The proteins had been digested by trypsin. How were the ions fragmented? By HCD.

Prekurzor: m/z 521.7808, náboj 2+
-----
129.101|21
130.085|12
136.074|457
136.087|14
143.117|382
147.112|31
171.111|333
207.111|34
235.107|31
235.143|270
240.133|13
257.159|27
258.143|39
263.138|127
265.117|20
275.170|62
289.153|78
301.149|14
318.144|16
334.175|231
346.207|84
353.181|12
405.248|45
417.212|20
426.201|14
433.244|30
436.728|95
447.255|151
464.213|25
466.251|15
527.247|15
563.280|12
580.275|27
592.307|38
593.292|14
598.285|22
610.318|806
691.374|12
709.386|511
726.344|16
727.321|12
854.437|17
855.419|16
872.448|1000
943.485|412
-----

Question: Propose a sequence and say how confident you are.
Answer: {"VAYVYTAQK": 0.99}

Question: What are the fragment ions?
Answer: 872.45 is y7 | 610.32 is y5 | 709.39 is y6 | 136.07 is imm(Y) | 943.49 is y8 | 143.12 is a2 | 171.11 is b2 | 235.14 is int(YV-CO) | 334.18 is b3 | 447.26 is y4 | 263.14 is int(YV) | 436.73 is y7²⁺ | 346.21 is y3 | 275.17 is y2 | 405.25 is a4 | 258.14 is y2-NH3 | 592.31 is y5-H2O | 207.11 is int(AY-CO) | 235.11 is int(AY) | 147.11 is y1 | 433.24 is b4 | 257.16 is y2-H2O | 464.21 is int(YTAQ) | 129.10 is y1-H2O | 265.12 is int(YT) | 854.44 is y7-H2O | 855.42 is y7-NH3 | 527.25 is int(YVYT) | 593.29 is y5-NH3 | 426.20 is int(YVY) | 301.15 is int(TAQ) | 691.37 is y6-H2O | 130.09 is y1-NH3

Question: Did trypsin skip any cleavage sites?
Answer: Count: 0.

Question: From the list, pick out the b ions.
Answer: b2, b3 and b4.

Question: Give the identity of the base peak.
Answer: The peak at m/z 872.448 is y7: the last 7 residues (YVYTAQK), charge 1+.

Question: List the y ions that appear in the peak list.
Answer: y1, y2, y3, y4, y5, y6, y7 and y8.